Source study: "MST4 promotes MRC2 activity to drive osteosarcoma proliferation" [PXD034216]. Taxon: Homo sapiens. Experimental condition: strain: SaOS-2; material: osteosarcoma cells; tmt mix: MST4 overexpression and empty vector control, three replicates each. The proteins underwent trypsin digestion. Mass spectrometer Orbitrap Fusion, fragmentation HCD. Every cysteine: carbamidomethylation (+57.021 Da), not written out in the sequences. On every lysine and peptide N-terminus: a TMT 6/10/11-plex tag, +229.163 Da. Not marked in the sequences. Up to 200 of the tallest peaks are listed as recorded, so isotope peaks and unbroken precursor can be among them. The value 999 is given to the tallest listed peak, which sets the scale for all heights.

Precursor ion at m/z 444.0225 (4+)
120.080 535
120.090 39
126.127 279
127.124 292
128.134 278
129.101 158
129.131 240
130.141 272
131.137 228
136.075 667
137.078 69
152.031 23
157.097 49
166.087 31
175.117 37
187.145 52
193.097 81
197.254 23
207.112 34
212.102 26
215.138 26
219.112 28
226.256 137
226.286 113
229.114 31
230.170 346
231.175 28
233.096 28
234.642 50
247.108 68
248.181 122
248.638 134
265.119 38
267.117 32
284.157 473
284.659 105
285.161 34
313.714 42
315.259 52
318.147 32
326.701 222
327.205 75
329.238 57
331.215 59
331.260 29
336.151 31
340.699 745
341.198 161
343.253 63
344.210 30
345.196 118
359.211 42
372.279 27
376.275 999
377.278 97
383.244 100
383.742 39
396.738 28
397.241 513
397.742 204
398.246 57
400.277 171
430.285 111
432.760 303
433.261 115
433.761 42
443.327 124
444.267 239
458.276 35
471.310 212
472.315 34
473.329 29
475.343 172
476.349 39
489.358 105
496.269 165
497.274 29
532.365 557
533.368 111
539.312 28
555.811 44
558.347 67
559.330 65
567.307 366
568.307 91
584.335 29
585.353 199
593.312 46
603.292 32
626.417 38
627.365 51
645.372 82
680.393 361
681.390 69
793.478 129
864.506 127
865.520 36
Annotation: 376.28 is y1+ | 475.34 is y2+ | 532.37 is y3+ | 359.21 is b1+ | 496.27 is b2+ | 248.64 is b2++ | 567.31 is b3+ | 284.16 is b3++ | 680.39 is b4+ | 340.70 is b4++ | 793.48 is b5+ | 397.24 is b5++ | 864.51 is b6+ | 432.76 is b6++ | 555.81 is b8-H2O++ | 331.22 is a1+ | 539.31 is a3+ | 129.10 is internal GV-CO | 157.10 is internal GV | 187.15 is internal TL-CO | 215.14 is internal TL | 247.11 is internal YT-H2O | 265.12 is internal YT | 136.08 is Y immonium | 230.17 is intact tag | 126.13 is reporter | 127.12 is reporter | 128.13 is reporter | 129.13 is reporter | 130.14 is reporter | 131.14 is reporter | 137.08 is Y immonium isotope | 231.18 is intact tag isotope | 284.66 is b3++ isotope | 285.16 is b3++ 2nd isotope | 341.20 is b4++ isotope | 377.28 is y1+ isotope | 397.74 is b5++ isotope | 398.25 is b5++ 2nd isotope | 433.26 is b6++ isotope | 433.76 is b6++ 2nd isotope | 476.35 is y2+ isotope | 497.27 is b2+ isotope | 533.37 is y3+ isotope | 568.31 is b3+ isotope | 681.39 is b4+ isotope
Candidates:
* EHALLAYTLGVK (firm)
PTMs: only the fixed ones
Elemental formula: C77[13C]8H139N17[15N]2O21
Error: +0.4 ppm
Matched intensity: 70%
Cleavages seen: 9 of 11
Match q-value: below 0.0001
Residues whose order the peaks leave open: Y7-L9